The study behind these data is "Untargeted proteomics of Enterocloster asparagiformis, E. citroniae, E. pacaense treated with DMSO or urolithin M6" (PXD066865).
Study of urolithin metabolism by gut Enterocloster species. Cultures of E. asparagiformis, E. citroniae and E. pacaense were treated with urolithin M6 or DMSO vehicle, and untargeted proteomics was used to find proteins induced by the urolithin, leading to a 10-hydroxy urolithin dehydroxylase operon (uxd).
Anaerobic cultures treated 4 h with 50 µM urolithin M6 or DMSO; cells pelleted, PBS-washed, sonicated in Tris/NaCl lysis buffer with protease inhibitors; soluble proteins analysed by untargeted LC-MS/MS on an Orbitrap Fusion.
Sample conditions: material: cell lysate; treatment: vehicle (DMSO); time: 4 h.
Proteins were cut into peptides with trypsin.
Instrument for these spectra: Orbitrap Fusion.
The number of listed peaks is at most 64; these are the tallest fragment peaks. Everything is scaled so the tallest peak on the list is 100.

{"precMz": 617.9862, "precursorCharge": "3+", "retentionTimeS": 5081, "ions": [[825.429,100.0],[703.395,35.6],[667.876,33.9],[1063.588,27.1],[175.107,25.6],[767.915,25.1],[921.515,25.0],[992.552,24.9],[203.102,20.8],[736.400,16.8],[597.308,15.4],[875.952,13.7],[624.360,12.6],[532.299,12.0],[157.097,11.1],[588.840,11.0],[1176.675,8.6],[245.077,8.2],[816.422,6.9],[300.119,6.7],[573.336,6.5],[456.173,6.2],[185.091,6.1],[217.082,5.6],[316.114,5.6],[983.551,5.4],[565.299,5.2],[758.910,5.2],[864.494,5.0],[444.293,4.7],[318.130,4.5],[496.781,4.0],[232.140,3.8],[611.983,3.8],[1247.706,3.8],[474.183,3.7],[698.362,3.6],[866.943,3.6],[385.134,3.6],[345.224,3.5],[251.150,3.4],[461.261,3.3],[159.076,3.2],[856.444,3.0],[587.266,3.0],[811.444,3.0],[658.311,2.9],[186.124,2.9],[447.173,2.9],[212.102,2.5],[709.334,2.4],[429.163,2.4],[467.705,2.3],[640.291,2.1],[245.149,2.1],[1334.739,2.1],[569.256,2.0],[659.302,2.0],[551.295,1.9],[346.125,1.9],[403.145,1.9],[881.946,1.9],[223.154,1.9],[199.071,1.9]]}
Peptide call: TTDEASALAAGKYEVIGR, probability 99%
Calculated monoisotopic mass: 1850.9374 Da
Precursor error: -0.3 ppm
Share of listed intensity explained: 85%
Bonds covered: 16 of 17
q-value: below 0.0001
Protein match: Phosphoglucomutase (WMQ36_11880, A0ABV1D5K3)
Position in protein: 187-204
Organism: Enterocloster hominis
Observed mass: 1850.937 Da
Order not shown by the fragments: G17-R18
Peak labels:
159.076 int(AS)
175.107 a(2)
185.091 b(2)-H2O
186.124 int(GK)
199.071 int(TD-H2O)
203.102 b(2)
217.082 int(TD)
232.140 y(2)
245.077 int(DE)
300.119 b(3)-H2O
316.114 int(DEA)
318.130 b(3)
345.224 y(3)
346.125 int(TDE)
403.145 int(DEAS)
429.163 b(4)-H2O
444.293 y(4)
447.173 b(4)
461.261 y(8) 2+
496.781 y(9) 2+
532.299 y(10) 2+
573.336 y(5)
588.840 y(11) 2+
611.983 prec-H2O 3+
624.360 y(12) 2+
667.876 y(13) 2+
703.395 y(14) 2+
736.400 y(6)
758.910 y(15)-H2O 2+
767.915 y(15) 2+
816.422 y(16)-H2O 2+
825.429 y(16) 2+
864.494 y(7)
866.943 y(17)-H2O 2+
875.952 y(17) 2+
921.515 y(8)
992.552 y(9)
1063.588 y(10)
1176.675 y(11)
1247.706 y(12)
1334.739 y(13)